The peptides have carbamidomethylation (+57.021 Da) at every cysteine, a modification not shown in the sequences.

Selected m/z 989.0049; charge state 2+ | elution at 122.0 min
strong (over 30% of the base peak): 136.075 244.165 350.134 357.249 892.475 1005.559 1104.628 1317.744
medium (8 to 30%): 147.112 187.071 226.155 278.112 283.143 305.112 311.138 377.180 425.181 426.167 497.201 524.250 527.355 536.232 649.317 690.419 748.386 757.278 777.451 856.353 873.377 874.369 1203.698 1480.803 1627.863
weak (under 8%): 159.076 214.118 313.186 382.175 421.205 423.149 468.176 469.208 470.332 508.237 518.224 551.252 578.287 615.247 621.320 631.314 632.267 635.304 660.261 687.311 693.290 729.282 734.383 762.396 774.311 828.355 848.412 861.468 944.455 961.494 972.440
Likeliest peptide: DAYFYNVVLDSYGILPK [99%]
Matched intensity: 83%
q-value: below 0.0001
Organism: Bacillus atrophaeus
Ions assigned: 147.112 [y1], 244.165 [y2], 357.249 [y3], 470.332 [y4], 527.355 [y5], 690.419 [y6], 777.451 [y7], 892.475 [y8], 1005.559 [y9], 1104.628 [y10], 1203.698 [y11], 1317.744 [y12], 1480.803 [y13], 1627.863 [y14], 187.071 [b2], 350.134 [b3], 497.201 [b4], 660.261 [b5], 774.311 [b6], 873.377 [b7], 972.440 [b8], 226.155 [y2-H2O], 757.278 [b6-NH3], 856.353 [b7-NH3], 159.076 [a2], 469.208 [a4], 632.267 [a5], 944.455 [a8], 214.118 [internal NV], 278.112 [internal YN], 283.143 [internal YF-CO], 311.138 [internal YF], 313.186 [internal NVV], 377.180 [internal YNV], 382.175 [internal AYF], 421.205 [internal SYGI], 423.149 [internal DSYG], 425.181 [internal FYN], 524.250 [internal FYNV], 136.075 [imm Y]

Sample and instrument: The analysed material came from Bacillus atrophaeus ATCC 9372. Recorded for this sample: strain: ATCC 9372; material: spores; extract: SDS-PAGE single band, trypsin digest. Cleaved with trypsin. The instrument used was Q Exactive HF.